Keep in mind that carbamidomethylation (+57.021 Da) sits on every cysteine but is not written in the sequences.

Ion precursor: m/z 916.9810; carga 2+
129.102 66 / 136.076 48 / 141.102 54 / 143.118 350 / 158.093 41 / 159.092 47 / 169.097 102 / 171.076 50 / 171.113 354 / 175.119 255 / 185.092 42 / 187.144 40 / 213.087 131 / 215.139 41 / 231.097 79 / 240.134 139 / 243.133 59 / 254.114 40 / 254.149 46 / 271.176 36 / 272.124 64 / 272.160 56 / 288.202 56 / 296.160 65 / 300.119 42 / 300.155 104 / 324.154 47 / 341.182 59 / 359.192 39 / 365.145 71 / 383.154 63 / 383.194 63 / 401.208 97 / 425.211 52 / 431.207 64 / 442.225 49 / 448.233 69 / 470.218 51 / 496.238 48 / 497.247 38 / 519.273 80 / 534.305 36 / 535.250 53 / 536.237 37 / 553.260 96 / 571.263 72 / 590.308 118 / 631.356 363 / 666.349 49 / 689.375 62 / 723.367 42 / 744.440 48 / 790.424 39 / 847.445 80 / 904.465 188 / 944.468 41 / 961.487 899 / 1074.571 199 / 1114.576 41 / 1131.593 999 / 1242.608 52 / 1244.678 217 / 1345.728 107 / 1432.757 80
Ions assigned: 143.12 is a2, 158.09 is y1-NH3, 171.11 is b2, 175.12 is y1, 187.14 is int TI-CO, 213.09 is int ET-H2O, 215.14 is int TI, 231.10 is int ET, 243.13 is int IE, 271.18 is y2-NH3, 272.16 is a3, 288.20 is y2, 300.16 is b3, 359.19 is int STIG, 383.19 is b4-H2O, 431.21 is y3-NH3, 448.23 is y3, 519.27 is y4, 590.31 is y5, 689.38 is y6, 790.42 is y7, 847.45 is y8, 904.47 is y9, 944.47 is y10-NH3, 961.49 is y10, 1074.57 is y11, 1114.58 is y12-NH3, 1131.59 is y12, 1244.68 is y13, 1345.73 is y14, 1432.76 is y15
Shortlist:
1. GIETSTIGIGGGTVAACLR, high, 99%
PTMs: only the fixed ones; Calculated monoisotopic mass: 1831.9462 Da; Precursor mass error: +0.7 ppm; Bond coverage: 17 of 18; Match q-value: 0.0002; Protein: Peptidase, M20/M25/M40 family (TDE_0068, Q73RM0); Measured neutral mass: 1831.947 Da; Order taken from the database: G1-I2

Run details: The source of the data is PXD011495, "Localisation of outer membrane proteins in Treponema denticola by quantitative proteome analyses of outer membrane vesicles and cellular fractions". The sample is from Treponema denticola ATCC 35405. Recorded for this sample: strain: ATCC 35405. Enzyme used for proteolysis: trypsin. Mass spectrometer: Q Exactive.